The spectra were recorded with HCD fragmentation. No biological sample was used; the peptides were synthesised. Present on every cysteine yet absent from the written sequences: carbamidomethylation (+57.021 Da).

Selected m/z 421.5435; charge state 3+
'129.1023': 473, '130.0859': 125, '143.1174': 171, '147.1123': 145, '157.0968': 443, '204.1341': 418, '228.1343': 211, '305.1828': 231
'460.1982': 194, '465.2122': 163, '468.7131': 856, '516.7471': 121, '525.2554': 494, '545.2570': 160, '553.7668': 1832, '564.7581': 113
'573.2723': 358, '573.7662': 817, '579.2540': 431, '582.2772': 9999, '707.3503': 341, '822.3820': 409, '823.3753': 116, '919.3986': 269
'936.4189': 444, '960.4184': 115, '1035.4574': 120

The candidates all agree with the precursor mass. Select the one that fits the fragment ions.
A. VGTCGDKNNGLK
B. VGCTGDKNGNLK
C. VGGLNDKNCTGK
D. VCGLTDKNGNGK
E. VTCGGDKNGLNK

C, namely VGGLNDKNCTGK. Count of matched b and y ions: 4 for A, 4 for B, 13 for C, 3 for D and 2 for E.

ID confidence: secure
Ions assigned: 129.1023: a2 | 130.0859: y1-NH3 | 147.1123: y1 | 157.0968: b2 | 204.1341: y2 | 228.1343: int. LN | 305.1828: y3 | 460.1982: y8-NH3^2 | 465.2122: y4 | 468.7131: y8^2 | 516.7471: y9-NH3^2 | 525.2554: y9^2 | 545.2570: y10-NH3^2 | 553.7668: y10^2 | 573.2723: y11-H2O^2 | 573.7662: y11-NH3^2 | 579.2540: y5 | 582.2772: y11^2 | 707.3503: y6 | 822.3820: y7 | 919.3986: y8-NH3 | 936.4189: y8